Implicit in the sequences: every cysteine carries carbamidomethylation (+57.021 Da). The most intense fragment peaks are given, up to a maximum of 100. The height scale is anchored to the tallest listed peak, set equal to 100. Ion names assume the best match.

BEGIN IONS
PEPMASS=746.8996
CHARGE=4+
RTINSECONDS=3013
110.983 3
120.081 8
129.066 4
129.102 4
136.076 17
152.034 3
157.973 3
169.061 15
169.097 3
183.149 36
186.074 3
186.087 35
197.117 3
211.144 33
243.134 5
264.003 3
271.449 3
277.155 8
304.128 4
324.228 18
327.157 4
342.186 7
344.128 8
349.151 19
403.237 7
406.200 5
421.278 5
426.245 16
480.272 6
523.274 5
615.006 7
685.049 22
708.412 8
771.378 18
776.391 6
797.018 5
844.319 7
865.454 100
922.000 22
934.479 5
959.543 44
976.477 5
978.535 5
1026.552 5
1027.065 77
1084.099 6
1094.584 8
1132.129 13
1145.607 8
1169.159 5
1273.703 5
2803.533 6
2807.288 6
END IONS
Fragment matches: 865.454 (y(17)++), 1027.065 (y(20)++), 959.543 (y(10)), 183.149 (int PL-CO), 186.087 (b(2)), 211.144 (int PL), 922.000 (y(18)++), 685.049 (y(20)+++), 349.151 (b(3)), 324.228 (int LPL), 136.076 (imm(Y)), 426.245 (y(4)), 169.061 (b(2)-NH3), 1132.129 (y(22)++), 277.155 (int YL), 708.412 (y(7)), 344.128 (int PMD), 1145.607 (y(12)), 403.237 (y(8)++), 615.006 (y(18)+++), 342.186 (int MPL), 480.272 (y(10)++), 1273.703 (y(13)), 406.200 (int YLE), 978.535 (y(19)++), 421.278 (int PLPL), 243.134 (int LE)
Peptide matches:
1. GQYLEMPLPLLPMDLKGEPGPPGKPGPR, probability 90%
Modifications: none; Formula: C136H218N34O37S2; Calculated mass: 2983.5664 Da; Bond coverage: 13 of 27; Protein match: Collagen alpha-2(VIII) chain (COL8A2, P25067); Neutral mass: 2983.569 Da; Order not fixed by the main ion series: G1-Q2, L4-M6, P7-L8, P12-L15, G17-E18, P19-G20, P22-K24, P25-R28

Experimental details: organism=Homo sapiens. Protein digestion was performed with trypsin. Fragmentation method: HCD.